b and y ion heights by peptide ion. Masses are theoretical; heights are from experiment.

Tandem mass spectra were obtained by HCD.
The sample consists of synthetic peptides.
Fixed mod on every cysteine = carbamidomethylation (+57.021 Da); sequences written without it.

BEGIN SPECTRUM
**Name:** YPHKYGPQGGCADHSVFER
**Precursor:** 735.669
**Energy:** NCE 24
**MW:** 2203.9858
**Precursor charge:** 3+
Ion m/z	Abund	annotation
175.119	77	y1
261.123	77	b2
387.698	77	y6^2
398.182	115	b3
526.277	38	b4
637.330	77	y5
681.796	999	y12^2
689.341	38	b5
716.309	77	b13^2
730.323	461	y13^2
758.833	307	y14^2
774.389	77	y6
784.839	38	b14^2
840.365	538	y15^2
889.416	38	y7
904.413	231	y16^2
972.942	231	y17^2
END SPECTRUM

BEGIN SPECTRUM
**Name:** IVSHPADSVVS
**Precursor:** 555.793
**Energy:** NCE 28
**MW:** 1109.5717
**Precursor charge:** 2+
Ion m/z	Abund	annotation
106.050	90	y1
205.118	320	y2
213.160	30	b2
404.203	50	b8^2
437.251	70	b4
453.738	80	b9^2
503.272	10	b10^2
605.341	10	b6
720.367	50	b7
807.400	300	b8
898.427	30	y9
906.468	999	b9
1005.536	110	b10
END SPECTRUM

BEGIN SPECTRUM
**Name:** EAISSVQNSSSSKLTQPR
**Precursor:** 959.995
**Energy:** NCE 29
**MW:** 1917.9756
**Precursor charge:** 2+
Ion m/z	Abund	annotation
201.087	250	b2
272.172	583	y2
314.171	250	b3
400.230	250	y3
501.278	333	y4
614.362	333	y5
666.847	83	y12^2
716.381	250	y13^2
759.897	250	y14^2
803.413	666	y15^2
829.489	166	y7
859.955	416	y16^2
916.521	250	y8
1003.553	333	y9
1090.585	416	y10
1204.628	666	y11
1332.687	999	y12
1431.755	166	y13
1518.787	166	y14
1519.760	166	b15
1605.819	250	y15
1647.818	83	b16
END SPECTRUM

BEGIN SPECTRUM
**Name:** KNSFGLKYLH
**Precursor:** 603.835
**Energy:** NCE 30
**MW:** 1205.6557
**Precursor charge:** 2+
Ion m/z	Abund	annotation
156.077	999	y1
243.145	40	b2
269.161	90	y2
330.177	20	b3
432.224	70	y3
439.250	40	y7^2
477.246	10	b4
482.766	20	y8^2
526.300	30	b9^2
539.788	80	y9^2
560.319	40	y4
647.351	40	b6
673.403	10	y5
730.425	60	y6
775.446	30	b7
877.493	40	y7
938.509	30	b8
964.525	70	y8
1051.594	120	b9
1078.568	70	y9
END SPECTRUM

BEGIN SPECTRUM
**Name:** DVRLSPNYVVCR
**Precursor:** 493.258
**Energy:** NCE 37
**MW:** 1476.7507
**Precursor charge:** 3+
Ion m/z	Abund	annotation
175.119	440	y1
215.103	20	b2
217.613	20	y3^2
267.147	10	y4^2
286.164	30	b5^2
334.690	60	b6^2
335.150	210	y2
371.204	90	b3
391.711	10	b7^2
434.218	999	y3
473.243	30	b8^2
484.288	110	b4
533.286	410	y4
571.320	480	b5
632.335	10	y10^2
696.350	160	y5
782.416	330	b7
810.393	40	y6
945.479	60	b8
END SPECTRUM

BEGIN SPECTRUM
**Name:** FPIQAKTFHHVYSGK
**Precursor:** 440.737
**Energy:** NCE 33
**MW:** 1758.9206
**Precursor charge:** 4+
Ion m/z	Abund	annotation
147.113	819	y1
204.134	559	y2
245.128	110	b2
291.166	869	y3
345.682	759	y6^2
358.213	60	b3
403.217	50	b10^3
414.212	340	y7^2
454.230	999	y4
486.271	80	b4
487.746	90	y8^2
505.940	330	y13^3
535.793	80	b9^2
538.291	609	y14^3
553.298	569	y5
557.308	100	b5
602.317	230	y10^2
604.322	80	b10^2
637.836	569	y11^2
690.357	470	y6
701.865	390	y12^2
758.407	240	y13^2
827.416	210	y7
974.484	140	y8
1075.532	200	y9
1203.627	80	y10
1274.664	60	y11
END SPECTRUM